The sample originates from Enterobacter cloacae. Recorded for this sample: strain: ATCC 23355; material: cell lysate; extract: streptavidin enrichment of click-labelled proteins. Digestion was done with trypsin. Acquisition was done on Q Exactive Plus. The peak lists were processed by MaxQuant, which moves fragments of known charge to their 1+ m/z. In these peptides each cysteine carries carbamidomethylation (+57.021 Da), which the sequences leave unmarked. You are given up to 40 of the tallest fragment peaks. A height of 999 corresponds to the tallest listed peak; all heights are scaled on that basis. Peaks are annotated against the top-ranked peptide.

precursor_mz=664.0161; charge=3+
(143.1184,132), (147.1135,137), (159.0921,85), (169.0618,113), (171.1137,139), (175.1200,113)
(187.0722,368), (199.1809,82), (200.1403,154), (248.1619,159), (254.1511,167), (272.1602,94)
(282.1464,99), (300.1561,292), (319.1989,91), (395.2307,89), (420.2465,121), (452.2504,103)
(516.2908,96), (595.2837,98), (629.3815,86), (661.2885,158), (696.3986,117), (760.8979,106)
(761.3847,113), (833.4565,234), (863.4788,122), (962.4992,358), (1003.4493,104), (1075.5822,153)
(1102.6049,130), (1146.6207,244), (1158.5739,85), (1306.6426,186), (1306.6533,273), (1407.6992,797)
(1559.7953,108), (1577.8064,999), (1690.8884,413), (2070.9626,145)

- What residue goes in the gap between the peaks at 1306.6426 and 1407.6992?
  That is a gap of 101.0566, so it matches threonine (T) (residue mass 101.0477).

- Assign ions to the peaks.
  147.1135 = y1 +K; 248.1619 = y2 +T; 319.1989 = y3 +A; 420.2465 = y4 +T; 696.3986 = y6 +YL; 833.4565 = y7 +H; 962.4992 = y8 +E; 1075.5822 = y9 +I; 1146.6207 = y10 +A; 1306.6426 = y11 +C; 1407.6992 = y12 +T; 760.8979 = y13++ +L; 1577.8064 = y14 +G; 1690.8884 = y15 +L; 187.0722 = b2 +EG; 300.1561 = b3 +I; 1559.7953 = y14-H2O; 169.0618 = b2-H2O; 282.1464 = b3-H2O; 395.2307 = b4-H2O; 452.2504 = b5-H2O; 272.1602 = a3; 143.1184 = int GI-CO; 171.1137 = int GI

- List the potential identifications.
  EGILGLTCAIEHYLTATK - 99%

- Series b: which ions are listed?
  b2 and b3.

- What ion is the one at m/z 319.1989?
  m/z 319.1989: y3, the last 3 residues (ATK), charge 1+.